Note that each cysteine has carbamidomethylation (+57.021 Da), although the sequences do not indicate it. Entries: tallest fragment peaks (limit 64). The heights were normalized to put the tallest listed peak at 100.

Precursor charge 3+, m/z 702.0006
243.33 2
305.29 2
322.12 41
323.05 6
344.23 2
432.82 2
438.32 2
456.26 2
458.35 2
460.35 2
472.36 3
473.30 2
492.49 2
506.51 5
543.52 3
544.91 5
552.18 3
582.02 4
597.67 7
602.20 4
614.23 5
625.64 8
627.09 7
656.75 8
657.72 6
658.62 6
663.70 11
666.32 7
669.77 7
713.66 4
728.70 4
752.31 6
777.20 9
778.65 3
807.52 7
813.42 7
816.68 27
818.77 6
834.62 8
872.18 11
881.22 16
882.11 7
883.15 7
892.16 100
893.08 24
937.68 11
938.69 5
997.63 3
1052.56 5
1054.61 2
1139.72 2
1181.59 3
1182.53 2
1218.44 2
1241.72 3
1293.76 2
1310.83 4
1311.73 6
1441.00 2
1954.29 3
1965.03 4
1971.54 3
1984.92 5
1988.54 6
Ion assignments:
305.29  y2-NH3
322.12  y2
344.23  b3
506.51  y8^2
602.20  b5
625.64  y15^3
663.70  y16^3
713.66  b12^2
807.52  y6
816.68  y13^2
834.62  b14^2
872.18  y14-H2O^2
881.22  y14^2
892.16  b15^2
937.68  y15^2
1139.72  y9
Hits:
1. DDLEEEFSKFGKIEDFR	99%
Chemical formula: C94H138N22O33
Theoretical neutral mass: 2102.9797 Da
Measured neutral mass: 2102.980 Da
Order not shown by the fragments: E6-S8, F10-G11, I13-E14, F16-R17

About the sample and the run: In terms of species, the sample is from Arabidopsis thaliana. Proteins were subjected to digestion with trypsin. The instrument in this experiment was LTQ Orbitrap Velos. Fragment masses are of low resolution, good to about 0.5 m/z.